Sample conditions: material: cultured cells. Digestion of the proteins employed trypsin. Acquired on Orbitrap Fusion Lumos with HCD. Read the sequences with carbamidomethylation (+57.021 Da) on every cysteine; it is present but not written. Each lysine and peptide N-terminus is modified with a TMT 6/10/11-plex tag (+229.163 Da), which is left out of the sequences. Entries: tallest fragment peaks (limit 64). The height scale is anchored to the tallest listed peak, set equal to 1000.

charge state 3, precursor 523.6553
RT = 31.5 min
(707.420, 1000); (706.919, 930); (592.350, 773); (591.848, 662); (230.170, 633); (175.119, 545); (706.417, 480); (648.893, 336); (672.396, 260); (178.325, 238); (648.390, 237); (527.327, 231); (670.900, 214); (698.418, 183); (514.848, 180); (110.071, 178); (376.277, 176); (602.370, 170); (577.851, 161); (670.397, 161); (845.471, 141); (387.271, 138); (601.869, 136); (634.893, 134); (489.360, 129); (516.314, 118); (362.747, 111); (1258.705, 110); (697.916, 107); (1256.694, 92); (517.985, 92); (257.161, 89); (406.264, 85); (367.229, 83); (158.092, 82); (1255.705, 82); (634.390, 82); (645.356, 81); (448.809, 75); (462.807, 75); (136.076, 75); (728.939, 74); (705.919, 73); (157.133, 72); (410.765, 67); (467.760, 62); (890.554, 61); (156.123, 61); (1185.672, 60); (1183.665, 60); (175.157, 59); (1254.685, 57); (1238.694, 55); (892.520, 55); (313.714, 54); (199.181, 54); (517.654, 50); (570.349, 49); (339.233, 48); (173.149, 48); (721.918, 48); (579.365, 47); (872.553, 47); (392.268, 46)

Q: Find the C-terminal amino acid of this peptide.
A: Arginine (R).

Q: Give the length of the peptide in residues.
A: Length: 9 residues.

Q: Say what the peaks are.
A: 175.119 is y1 | 387.271 is y3 | 516.314 is y4 | 645.356 is y5 | 845.471 is y7 | 601.869 is y8²⁺ | 367.229 is b1 | 362.747 is b2²⁺ | 406.264 is b3²⁺ | 462.807 is b4²⁺ | 527.327 is b5²⁺ | 591.848 is b6²⁺ | 648.390 is b7²⁺ | 158.092 is y1-NH3 | 257.161 is y2-NH3 | 339.233 is a1 | 517.654 is p-H2O³⁺ | 517.985 is p-NH3³⁺ | 110.071 is imm. H | 230.170 is cleaved tag | 592.350 is b6²⁺ iso1 | 602.370 is y8²⁺ iso1 | 648.893 is b7²⁺ iso1

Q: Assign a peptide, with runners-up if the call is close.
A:
1) HKSIEEIVR: almost certain

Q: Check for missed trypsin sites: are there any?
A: 1 (after K2).

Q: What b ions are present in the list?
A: b1, b2, b3, b4, b5, b6 and b7.